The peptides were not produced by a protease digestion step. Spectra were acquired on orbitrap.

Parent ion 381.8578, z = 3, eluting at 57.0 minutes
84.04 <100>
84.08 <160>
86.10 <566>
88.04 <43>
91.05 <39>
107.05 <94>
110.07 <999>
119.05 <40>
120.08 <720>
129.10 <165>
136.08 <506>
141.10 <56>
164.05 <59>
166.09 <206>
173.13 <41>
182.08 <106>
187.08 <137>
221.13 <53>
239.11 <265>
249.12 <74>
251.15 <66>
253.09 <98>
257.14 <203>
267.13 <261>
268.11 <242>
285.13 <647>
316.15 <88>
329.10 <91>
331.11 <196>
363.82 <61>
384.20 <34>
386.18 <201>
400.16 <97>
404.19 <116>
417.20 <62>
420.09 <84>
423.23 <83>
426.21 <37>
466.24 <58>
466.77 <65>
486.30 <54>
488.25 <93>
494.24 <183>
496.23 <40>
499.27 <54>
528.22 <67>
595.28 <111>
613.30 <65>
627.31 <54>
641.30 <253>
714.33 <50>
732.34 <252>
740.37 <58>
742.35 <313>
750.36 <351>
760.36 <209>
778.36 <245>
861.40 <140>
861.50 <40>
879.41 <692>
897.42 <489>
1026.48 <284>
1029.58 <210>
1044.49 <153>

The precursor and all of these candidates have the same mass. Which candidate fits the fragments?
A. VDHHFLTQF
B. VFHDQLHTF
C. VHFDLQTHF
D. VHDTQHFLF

It is B, VFHDQLHTF.

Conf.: 0.99
Interpreted peaks: 84.04 is Q-NH3 immonium, 86.10 is L/I immonium, 88.04 is D immonium, 110.07 is H immonium, 120.08 is F immonium, 166.09 is y(1), 239.11 is internal HT, 249.12 is y(2)-H2O, 251.15 is internal LH, 253.09 is internal HD, 257.14 is internal FH-CO, 267.13 is y(2), 285.13 is internal FH, 384.20 is b(3), 386.18 is y(3)-H2O, 400.16 is internal FHD, 404.19 is y(3), 494.24 is internal HDQL, 499.27 is y(4)-H2O, 528.22 is internal FHDQ, 740.37 is b(6), 742.35 is y(6)-H2O, 760.36 is y(6), 879.41 is y(7)-H2O, 897.42 is y(7), 1026.48 is y(8)-H2O, 1044.49 is y(8)